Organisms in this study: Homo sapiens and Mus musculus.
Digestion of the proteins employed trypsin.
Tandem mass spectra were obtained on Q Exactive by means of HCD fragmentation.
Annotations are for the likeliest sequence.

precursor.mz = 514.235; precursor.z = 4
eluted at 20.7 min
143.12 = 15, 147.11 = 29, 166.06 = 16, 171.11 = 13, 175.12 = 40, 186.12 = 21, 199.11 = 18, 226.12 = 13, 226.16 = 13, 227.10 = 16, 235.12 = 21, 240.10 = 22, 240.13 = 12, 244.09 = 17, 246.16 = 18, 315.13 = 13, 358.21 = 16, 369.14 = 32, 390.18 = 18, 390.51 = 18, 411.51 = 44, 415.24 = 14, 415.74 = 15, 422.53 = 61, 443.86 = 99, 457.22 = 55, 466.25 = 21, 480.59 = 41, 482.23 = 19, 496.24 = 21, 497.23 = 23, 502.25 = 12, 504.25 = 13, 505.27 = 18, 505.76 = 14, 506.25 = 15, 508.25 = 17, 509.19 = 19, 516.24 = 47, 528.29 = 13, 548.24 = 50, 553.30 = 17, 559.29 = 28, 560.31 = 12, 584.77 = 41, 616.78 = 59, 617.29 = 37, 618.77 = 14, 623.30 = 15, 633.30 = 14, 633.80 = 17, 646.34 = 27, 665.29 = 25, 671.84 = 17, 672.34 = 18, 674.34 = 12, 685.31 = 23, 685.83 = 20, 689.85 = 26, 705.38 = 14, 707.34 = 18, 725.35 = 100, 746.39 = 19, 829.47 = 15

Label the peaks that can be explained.
y1 at 175.12 | b2 at 240.10 | y2 at 246.16 | b3 at 369.14 | y10+++ at 411.51 | y11+++ at 443.86 | b4 at 482.23 | y9-CH4SO++ at 516.24 | y9++ at 548.24 | y11++ at 665.29 | precursor+++ at 685.31 | b6-H2O at 707.34 | b6 at 725.35

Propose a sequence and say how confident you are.
[-17.0265]-QQELKDPHC[+57.0215]RDEM[+15.9949]AAAR - 0.99

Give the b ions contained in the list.
b2, b3, b4 and b6.

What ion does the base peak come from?
mz=725.35; ion=b6; description=the first 6 residues (QQELKD), charge 1+

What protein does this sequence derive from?
Catenin alpha-2 (CTNNA2, P26232, Homo sapiens), residues 194 to 210; the same sequence is also encoded elsewhere (other genes: 1).